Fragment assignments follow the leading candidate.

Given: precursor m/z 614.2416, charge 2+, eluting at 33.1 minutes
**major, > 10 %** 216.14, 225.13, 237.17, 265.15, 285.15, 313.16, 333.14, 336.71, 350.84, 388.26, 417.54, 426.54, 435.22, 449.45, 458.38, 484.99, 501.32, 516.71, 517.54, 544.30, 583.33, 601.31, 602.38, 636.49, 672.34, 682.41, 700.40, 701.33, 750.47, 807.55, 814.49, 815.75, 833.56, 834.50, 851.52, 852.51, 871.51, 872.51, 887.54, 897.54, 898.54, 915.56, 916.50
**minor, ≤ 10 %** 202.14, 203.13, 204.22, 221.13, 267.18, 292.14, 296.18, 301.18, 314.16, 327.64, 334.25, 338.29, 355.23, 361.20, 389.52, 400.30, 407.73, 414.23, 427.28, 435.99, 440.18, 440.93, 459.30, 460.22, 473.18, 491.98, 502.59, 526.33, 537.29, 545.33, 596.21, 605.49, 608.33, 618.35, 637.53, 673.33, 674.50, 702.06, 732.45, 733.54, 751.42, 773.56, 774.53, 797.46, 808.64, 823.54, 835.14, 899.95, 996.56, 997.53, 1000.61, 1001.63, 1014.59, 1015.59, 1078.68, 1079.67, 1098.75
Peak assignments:
- 313.16: y2 +YM
- 414.23: y3 +T
- 285.15: b2 +HM[Oxidation]
- 400.30: b3 +D
- 544.30: b5 +GS
- 601.31: b6 +G
- 700.40: b7 +V
- 814.49: b8 +N
- 915.56: b9 +T
- 458.38: b9^2
- 1078.68: b10 +Y
- 267.18: b2-H2O
- 526.33: b5-H2O
- 583.33: b6-H2O
- 682.41: b7-H2O
- 797.46: b8-NH3
- 897.54: b9-H2O
- 605.49: prec-H2O^2
- 545.33: b5 M+1
- 602.38: b6 M+1
- 701.33: b7 M+1
- 898.54: b9-H2O M+1
- 916.50: b9 M+1
- 1079.67: b10 M+1
Peptide call: HM[Oxidation]DGSGVNTYM (prob. 99%)
Mods: oxidation on M2 | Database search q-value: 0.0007 | Neutral mass: 1226.469 Da

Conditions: Species of origin: Arabidopsis thaliana. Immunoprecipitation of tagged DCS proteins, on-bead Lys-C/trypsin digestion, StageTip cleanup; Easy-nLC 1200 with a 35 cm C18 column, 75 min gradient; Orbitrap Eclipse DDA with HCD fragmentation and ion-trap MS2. Experimental condition: genotype: DCS4 overexpression (Flag tag); treatment: immunoprecipitation bait DCS4 (Flag tag). Protease used: trypsin. The peptide ions were fragmented by HCD. Fragment masses are of low resolution, good to about 0.5 m/z.